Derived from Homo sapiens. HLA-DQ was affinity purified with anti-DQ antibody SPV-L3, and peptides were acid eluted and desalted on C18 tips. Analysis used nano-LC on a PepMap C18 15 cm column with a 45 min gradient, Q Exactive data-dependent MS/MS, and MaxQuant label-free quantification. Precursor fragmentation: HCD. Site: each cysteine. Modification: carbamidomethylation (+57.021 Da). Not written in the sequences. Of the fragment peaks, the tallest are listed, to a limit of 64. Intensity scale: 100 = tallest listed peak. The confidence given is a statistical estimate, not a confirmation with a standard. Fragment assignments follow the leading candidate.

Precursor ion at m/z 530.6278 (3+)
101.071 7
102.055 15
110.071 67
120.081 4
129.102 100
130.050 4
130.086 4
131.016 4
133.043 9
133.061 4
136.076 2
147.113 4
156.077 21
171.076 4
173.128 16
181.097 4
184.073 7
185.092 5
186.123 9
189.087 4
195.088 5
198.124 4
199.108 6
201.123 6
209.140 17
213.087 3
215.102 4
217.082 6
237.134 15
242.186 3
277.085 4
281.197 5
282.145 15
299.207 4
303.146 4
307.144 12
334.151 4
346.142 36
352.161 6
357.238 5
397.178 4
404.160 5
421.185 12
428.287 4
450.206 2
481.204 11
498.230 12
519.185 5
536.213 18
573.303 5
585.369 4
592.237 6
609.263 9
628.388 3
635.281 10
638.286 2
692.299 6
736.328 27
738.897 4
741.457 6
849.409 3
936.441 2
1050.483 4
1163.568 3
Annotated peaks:
- 147.113: y1
- 307.144: y2
- 421.185: y3
- 536.213: y4
- 635.281: y5
- 736.328: y6
- 849.409: y7
- 936.441: y8
- 1050.483: y9
- 1163.568: y10
- 738.897: y13(2+)
- 242.186: b2
- 299.207: b3
- 741.457: b7
- 129.102: y1-H2O
- 130.086: y1-NH3
- 404.160: y3-NH3
- 519.185: y4-NH3
- 281.197: b3-H2O
- 133.043: immonium C(cam)
Match: IKGKINSITVDNCK
ID confidence: very high, 99%
Calculated mass: 1588.8607 Da; Error: +0.6 ppm; Bond coverage: 13 of 13; Taxon: Homo sapiens